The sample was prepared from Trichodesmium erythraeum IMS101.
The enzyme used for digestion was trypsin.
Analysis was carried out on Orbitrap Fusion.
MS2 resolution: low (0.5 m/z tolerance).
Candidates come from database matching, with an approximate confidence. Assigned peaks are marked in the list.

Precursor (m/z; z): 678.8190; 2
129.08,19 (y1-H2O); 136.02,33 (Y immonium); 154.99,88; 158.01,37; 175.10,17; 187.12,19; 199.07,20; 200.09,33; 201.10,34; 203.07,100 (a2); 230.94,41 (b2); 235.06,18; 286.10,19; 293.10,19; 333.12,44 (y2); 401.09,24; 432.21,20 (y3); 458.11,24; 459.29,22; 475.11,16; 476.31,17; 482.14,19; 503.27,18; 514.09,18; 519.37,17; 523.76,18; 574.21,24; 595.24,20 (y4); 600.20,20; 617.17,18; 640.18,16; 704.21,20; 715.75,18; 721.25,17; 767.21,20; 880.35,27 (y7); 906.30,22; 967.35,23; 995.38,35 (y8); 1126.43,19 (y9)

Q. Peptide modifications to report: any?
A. No, there is none to report.

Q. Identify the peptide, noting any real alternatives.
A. VMMDGVEYVWK (near certain, 99%)